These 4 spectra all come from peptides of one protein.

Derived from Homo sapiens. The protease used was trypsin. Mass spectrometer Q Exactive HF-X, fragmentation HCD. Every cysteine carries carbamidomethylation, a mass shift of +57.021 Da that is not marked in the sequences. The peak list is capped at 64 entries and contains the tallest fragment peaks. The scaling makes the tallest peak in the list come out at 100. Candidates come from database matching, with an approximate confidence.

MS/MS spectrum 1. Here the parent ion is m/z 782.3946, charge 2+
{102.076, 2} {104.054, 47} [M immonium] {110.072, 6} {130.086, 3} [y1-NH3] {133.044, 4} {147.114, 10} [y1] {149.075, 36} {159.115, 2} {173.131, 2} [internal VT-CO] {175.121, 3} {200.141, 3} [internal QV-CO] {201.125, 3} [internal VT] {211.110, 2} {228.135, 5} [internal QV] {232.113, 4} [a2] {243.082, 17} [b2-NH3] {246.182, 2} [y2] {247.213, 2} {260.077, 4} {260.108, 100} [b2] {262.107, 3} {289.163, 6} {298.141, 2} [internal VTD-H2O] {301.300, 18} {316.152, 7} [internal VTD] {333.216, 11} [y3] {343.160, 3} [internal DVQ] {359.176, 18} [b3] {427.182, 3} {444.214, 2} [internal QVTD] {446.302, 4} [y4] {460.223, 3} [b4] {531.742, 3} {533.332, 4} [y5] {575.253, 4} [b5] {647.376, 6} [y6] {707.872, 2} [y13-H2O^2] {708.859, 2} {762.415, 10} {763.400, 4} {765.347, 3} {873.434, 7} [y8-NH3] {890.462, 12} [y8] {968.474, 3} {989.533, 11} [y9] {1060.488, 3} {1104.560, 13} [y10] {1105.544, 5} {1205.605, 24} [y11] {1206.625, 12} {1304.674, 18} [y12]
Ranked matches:
  MQVTDVQDNSISVK, probability 99%

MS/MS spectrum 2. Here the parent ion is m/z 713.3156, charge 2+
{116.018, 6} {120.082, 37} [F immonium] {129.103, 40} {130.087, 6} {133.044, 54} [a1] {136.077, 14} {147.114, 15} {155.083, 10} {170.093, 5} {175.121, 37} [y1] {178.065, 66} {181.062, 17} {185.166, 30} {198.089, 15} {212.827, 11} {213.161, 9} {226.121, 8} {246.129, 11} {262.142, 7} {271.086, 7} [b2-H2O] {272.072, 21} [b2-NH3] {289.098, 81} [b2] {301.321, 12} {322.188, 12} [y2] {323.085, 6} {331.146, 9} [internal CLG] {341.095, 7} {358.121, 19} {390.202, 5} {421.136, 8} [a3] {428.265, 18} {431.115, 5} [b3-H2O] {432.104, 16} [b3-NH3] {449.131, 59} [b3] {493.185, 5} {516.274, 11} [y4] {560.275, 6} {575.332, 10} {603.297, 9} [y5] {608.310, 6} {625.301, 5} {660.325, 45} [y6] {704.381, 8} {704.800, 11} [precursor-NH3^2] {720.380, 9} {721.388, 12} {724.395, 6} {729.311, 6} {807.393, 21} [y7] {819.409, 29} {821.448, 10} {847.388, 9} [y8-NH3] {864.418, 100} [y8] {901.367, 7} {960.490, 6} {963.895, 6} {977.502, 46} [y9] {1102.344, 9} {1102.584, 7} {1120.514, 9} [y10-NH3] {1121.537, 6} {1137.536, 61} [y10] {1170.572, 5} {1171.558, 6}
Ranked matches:
  CQCLGFGSGHFR, probability 99%

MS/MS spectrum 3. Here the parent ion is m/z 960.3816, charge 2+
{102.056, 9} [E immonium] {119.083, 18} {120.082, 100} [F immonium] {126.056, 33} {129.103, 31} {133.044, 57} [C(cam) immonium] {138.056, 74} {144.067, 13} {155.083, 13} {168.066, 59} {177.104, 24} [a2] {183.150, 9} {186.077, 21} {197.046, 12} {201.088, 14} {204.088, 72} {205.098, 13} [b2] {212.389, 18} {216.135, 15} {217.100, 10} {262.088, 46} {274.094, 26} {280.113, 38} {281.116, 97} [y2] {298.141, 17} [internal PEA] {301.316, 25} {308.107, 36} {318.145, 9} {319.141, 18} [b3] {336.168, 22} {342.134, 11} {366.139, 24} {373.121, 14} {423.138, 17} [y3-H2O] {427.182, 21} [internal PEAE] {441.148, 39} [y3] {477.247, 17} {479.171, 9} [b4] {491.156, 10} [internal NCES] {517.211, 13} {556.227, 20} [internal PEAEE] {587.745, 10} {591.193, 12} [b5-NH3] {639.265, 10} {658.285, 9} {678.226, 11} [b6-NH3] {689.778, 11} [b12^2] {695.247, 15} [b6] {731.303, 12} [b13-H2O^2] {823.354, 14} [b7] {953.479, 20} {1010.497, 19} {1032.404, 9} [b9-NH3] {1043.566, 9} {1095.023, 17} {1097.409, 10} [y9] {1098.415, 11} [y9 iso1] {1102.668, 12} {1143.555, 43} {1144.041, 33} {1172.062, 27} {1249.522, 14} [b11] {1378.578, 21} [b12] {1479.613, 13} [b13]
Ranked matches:
  GFNCESKPEAEETCFD, probability 99%

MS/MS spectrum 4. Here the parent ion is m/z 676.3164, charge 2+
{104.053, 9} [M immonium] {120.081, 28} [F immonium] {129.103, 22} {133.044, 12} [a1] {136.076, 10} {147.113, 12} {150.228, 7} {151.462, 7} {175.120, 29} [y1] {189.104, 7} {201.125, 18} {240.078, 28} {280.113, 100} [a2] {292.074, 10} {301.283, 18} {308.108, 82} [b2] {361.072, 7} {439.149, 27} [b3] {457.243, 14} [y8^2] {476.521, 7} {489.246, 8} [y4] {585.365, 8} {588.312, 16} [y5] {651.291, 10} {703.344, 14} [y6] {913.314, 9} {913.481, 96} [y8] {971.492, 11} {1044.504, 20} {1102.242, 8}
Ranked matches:
  CFMPLDVQADR, probability 99%

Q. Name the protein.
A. Fibronectin (FN1, P02751).